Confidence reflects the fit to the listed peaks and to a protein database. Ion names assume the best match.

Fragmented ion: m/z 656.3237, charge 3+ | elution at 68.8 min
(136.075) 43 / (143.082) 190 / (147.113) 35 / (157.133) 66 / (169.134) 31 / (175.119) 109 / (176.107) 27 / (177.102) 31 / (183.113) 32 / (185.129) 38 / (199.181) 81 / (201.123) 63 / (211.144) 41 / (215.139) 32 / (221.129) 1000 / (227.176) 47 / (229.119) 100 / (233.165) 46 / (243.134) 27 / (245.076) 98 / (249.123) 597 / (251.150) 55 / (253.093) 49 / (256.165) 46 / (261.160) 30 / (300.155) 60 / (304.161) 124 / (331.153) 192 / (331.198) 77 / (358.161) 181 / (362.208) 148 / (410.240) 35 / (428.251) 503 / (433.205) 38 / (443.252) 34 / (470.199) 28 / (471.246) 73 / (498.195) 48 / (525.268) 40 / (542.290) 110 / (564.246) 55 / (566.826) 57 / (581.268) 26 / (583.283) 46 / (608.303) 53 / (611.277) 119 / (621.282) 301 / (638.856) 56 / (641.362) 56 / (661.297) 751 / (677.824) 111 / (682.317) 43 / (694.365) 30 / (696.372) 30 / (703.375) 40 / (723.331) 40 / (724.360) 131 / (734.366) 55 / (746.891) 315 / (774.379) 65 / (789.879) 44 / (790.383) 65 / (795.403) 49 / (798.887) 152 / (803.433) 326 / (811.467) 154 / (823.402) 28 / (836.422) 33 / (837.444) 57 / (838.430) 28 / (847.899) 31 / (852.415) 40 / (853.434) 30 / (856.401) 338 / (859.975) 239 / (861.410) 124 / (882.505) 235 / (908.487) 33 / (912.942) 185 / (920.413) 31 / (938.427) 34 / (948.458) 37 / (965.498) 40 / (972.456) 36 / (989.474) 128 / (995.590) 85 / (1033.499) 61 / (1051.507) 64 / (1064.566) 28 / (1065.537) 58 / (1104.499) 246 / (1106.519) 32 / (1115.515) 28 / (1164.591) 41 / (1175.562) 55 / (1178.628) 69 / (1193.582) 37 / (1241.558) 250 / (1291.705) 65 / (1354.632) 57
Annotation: 143.082 b2, 175.119 y1, 256.165 b3, 300.155 int(ALN[+0.9840]), 304.161 y2, 331.153 y5^2, 358.161 int(LN[+0.9840]E), 433.205 y3, 471.246 int(LN[+0.9840]EI), 564.246 y4, 621.282 y10^2, 661.297 y5, 677.824 y11^2, 734.366 y12^2, 774.379 y6, 789.879 y13-H2O^2, 790.383 y13-H2O^2 isotope, 798.887 y13^2, 823.402 b15-H2O^2, 856.401 y14^2, 861.410 y7, 912.942 y15^2, 948.458 y16^2, 989.474 y8, 1104.499 y9, 1175.562 b11-H2O, 1193.582 b11, 1241.558 y10, 1354.632 y11
Suggested sequence: AALN[+0.9840]EIIHDQSLPMEER
Conf.: secure, 99%
PTMs: deamidation on N4 | Matched intensity: 38% | Cleavages seen: 16 of 16 | Organism: Paracoccus denitrificans | Order not shown by the fragments: none

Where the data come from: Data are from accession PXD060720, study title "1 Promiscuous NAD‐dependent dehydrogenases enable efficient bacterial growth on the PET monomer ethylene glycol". Sample source (organism): Paracoccus denitrificans SD1. Cleavage enzyme: trypsin. Acquisition details: instrument Orbitrap Exploris 480, fragmentation HCD.